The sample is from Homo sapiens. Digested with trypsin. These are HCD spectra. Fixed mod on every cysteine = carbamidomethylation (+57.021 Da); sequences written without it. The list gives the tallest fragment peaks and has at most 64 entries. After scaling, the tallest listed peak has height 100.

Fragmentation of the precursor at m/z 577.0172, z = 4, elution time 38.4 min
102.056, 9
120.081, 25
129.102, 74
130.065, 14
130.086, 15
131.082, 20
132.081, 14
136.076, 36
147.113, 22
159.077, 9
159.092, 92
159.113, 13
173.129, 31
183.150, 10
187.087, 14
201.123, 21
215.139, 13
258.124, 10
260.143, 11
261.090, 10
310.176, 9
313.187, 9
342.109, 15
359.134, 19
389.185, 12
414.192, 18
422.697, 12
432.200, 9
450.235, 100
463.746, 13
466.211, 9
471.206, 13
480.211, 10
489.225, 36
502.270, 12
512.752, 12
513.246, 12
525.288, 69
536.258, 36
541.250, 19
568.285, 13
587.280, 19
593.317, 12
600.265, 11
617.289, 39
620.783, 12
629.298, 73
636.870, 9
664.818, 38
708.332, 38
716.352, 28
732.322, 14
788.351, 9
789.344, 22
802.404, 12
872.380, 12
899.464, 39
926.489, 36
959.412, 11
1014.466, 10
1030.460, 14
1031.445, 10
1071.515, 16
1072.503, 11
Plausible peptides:
1) KMEIDDGTSAWGDPSKYNYK	0.99
Modifications: none
Theoretical neutral mass: 2304.0369 Da
Explained intensity: 59%
Backbone bonds with an ion: 14 of 19
Protein match: Trinucleotide repeat-containing gene 6A protein (TNRC6A, Q8NDV7)
Protein positions: 998-1017
Taxon: Homo sapiens
Neutral mass: 2304.040 Da
Order taken from the database: K1-M2, G12-D13, S15-K16, Y17-N18
Assigned peaks: E immonium 102.06 | y1-H2O 129.10 | y1-NH3 130.09 | internal GT-CO 131.08 | Y immonium 136.08 | y1 147.11 | internal GT 159.08 | W immonium 159.09 | internal AW 258.12 | b2 260.14 | internal ME 261.09 | y2 310.18 | internal PSK 313.19 | internal WGD 359.13 | b3 389.19 | y7^2 450.24 | b9-H2O^2 480.21 | b4 502.27 | y9^2 536.26 | y4 587.28 | b5-NH3 600.27 | y10-NH3^2 620.78 | y10^2 629.30 | y11^2 664.82 | y12^2 708.33 | b6 732.32 | b7 789.34 | y6 802.40 | b8-H2O 872.38 | y7 899.46 | b9-H2O 959.41 | y9 1071.52